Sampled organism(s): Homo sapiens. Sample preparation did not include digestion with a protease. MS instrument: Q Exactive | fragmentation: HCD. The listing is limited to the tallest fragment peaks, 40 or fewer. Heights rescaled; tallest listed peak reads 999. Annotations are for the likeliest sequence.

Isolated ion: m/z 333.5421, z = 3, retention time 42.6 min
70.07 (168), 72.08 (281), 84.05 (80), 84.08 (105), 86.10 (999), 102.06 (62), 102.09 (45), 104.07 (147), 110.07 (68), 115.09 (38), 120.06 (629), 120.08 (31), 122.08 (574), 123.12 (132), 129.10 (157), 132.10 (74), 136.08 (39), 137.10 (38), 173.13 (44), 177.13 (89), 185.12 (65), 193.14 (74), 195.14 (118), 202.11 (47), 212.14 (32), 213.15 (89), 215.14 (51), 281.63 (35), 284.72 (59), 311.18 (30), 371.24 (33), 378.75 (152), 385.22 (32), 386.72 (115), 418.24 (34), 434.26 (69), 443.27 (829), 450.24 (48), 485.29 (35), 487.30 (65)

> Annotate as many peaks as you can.
m/z 132.10: y(1)
m/z 487.30: y(5)
m/z 378.75: y(7)^2
m/z 443.27: y(8)^2
m/z 434.26: b(8)^2
m/z 215.14: a(2)
m/z 371.24: a(3)
m/z 84.05: E-H2O immonium
m/z 86.10: L/I immonium
m/z 102.06: E immonium

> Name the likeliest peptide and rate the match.
LERIGARAL, probability 0.98

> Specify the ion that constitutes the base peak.
The peak at m/z 86.10 belongs to L/I immonium, i.e. the immonium ion of leucine or isoleucine.

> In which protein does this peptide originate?
Mediator of RNA polymerase II transcription subunit 23 (MED23, Q9ULK4), residues 811 to 819.

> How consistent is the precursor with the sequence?
Against the calculated m/z of 333.5417, the error is +1.2 ppm.